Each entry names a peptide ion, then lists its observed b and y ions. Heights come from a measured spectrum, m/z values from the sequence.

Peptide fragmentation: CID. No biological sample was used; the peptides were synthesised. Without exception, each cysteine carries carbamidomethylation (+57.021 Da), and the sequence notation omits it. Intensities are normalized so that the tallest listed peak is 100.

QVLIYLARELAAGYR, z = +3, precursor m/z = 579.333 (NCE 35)
```
- 228.134 | 2 "b2"
- 341.218 | 2 "b3"
- 395.204 | 10 "y3"
- 466.241 | 16 "y4"
- 468.257 | 4 "y8^2"
- 479.298 | 1 "b8^2"
- 503.775 | 12 "y9^2"
- 537.278 | 18 "y5"
- 543.819 | 2 "b9^2"
- 560.317 | 26 "y10^2"
- 600.361 | 8 "b10^2"
- 635.880 | 2 "b11^2"
- 641.849 | 64 "y11^2"
- 650.362 | 3 "y6"
- 671.398 | 1 "b12^2"
- 698.391 | 26 "y12^2"
- 754.933 | 100 "y13^2"
- 779.405 | 5 "y7"
```

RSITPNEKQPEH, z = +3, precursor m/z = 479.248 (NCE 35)
```
- 156.077 | 44 "y1"
- 244.140 | 2 "b2"
- 255.619 | 2 "y4^2"
- 285.119 | 4 "y2"
- 319.666 | 15 "y5^2"
- 335.188 | 1 "b6^2"
- 357.224 | 14 "b3"
- 382.172 | 51 "y3"
- 384.188 | 5 "y6^2"
- 399.709 | 8 "b7^2"
- 441.209 | 9 "y7^2"
- 458.272 | 100 "b4"
- 463.756 | 24 "b8^2"
- 489.736 | 18 "y8^2"
- 510.231 | 18 "y4"
- 527.786 | 28 "b9^2"
- 540.259 | 4 "y9^2"
- 555.325 | 3 "b5"
- 576.312 | 10 "b10^2"
- 596.801 | 7 "y10^2"
- 638.326 | 21 "y5"
- 640.318 | 87 "y11^2"
- 669.368 | 30 "b6"
- 767.368 | 10 "y6"
- 798.410 | 49 "b7"
- 881.411 | 5 "y7"
- 926.505 | 22 "b8"
- 978.464 | 3 "y8"
- 1054.564 | 6 "b9"
```

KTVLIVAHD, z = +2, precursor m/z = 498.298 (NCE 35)
```
- 230.150 | 6 "b2"
- 271.104 | 22 "y2"
- 327.731 | 1 "b6^2"
- 329.218 | 4 "b3"
- 334.192 | 2 "y6^2"
- 342.141 | 20 "y3"
- 383.727 | 5 "y7^2"
- 431.779 | 71 "b8^2"
- 434.250 | 7 "y8^2"
- 441.209 | 61 "y4"
- 442.302 | 25 "b4"
- 554.293 | 36 "y5"
- 555.386 | 34 "b5"
- 654.455 | 37 "b6"
- 667.377 | 35 "y6"
- 725.492 | 34 "b7"
- 766.446 | 52 "y7"
- 867.493 | 100 "y8"
```

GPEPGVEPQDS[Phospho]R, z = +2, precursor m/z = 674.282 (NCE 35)
```
- 284.124 | 22 "b3"
- 342.117 | 11 "y2"
- 381.177 | 2 "b4"
- 438.198 | 3 "b5"
- 484.198 | 87 "y8^2"
- 532.724 | 100 "y9^2"
- 537.267 | 21 "b6"
- 585.203 | 11 "y4"
- 597.245 | 7 "y10^2"
- 645.772 | 25 "y11^2"
- 666.309 | 60 "b7"
- 682.256 | 20 "y5"
- 763.362 | 2 "b8"
- 811.298 | 12 "y6"
- 891.421 | 1 "b9"
- 910.367 | 3 "y7"
- 967.388 | 16 "y8"
- 1006.448 | 15 "b10"
- 1064.441 | 45 "y9"
```

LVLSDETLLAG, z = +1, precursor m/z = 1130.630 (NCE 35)
```
- 528.303 | 1 "b5"
- 758.393 | 7 "b7"
- 871.477 | 35 "b8"
- 918.478 | 5 "y9"
- 984.561 | 59 "b9"
- 1055.598 | 100 "b10"
```

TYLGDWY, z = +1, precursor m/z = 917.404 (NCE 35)
```
- 265.118 | 2 "b2"
- 368.160 | 5 "y2"
- 378.202 | 4 "b3"
- 435.224 | 1 "b4"
- 483.187 | 1 "y3"
- 540.209 | 6 "y4"
- 550.251 | 25 "b5"
- 653.293 | 50 "y5"
- 736.330 | 100 "b6"
- 816.356 | 1 "y6"
```

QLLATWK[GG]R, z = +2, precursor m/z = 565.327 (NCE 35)
```
- 175.119 | 18 "y1"
- 242.150 | 23 "b2"
- 352.696 | 16 "y4^2"
- 355.234 | 42 "b3"
- 388.214 | 24 "y5^2"
- 417.257 | 54 "y2"
- 426.271 | 22 "b4"
- 444.756 | 36 "y6^2"
- 478.272 | 8 "b7^2"
- 501.298 | 22 "y7^2"
- 527.319 | 31 "b5"
- 603.336 | 79 "y3"
- 704.384 | 94 "y4"
- 713.398 | 8 "b6"
- 775.421 | 100 "y5"
- 888.505 | 64 "y6"
- 955.536 | 11 "b7"
- 1001.589 | 5 "y7"
```